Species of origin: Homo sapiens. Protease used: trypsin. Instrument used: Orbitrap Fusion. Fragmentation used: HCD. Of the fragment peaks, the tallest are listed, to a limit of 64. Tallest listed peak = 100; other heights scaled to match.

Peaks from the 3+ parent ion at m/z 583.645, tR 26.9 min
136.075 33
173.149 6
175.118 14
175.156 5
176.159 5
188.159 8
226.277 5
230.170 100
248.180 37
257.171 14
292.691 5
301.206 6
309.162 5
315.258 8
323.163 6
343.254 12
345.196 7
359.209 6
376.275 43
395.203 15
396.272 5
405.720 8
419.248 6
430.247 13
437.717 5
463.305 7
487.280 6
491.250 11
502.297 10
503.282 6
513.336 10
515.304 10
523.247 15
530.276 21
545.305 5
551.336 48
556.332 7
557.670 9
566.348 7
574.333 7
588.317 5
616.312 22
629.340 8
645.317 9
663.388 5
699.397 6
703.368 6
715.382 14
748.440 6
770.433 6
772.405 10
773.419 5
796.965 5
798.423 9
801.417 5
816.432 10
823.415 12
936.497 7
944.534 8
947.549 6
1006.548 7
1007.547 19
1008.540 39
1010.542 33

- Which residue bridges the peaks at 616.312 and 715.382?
  The interval measures 99.070 and matches valine (V), residue mass 99.068.

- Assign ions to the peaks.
  376.275 [y1+], 513.336 [y2+], 257.171 [y2++], 292.691 [y3++], 699.397 [y4+], 770.433 [y5+], 359.209 [b1+], 430.247 [b2+], 616.312 [b4+], 715.382 [b5+], 816.432 [b6+], 798.423 [b6-H2O+], 588.317 [a4+], 136.075 [imm(Y)], 230.170 [intact tag]

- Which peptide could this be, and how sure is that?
  (+229.16)-Q(+0.98)AGEVTYADAHK(+229.16) (confidence 0.99)

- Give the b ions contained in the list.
  b1, b2, b4, b5 and b6.

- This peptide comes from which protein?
  Serine/arginine-rich splicing factor 4 (SRSF4, Q08170), residues 126 to 137 (other genes whose proteins hold it: 1).

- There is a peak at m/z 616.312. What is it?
  The ion b4+ gives the peak at m/z 616.312; it corresponds to the first 4 residues (QAGE), charge 1+.

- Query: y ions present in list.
  y1, y2, y3, y4 and y5.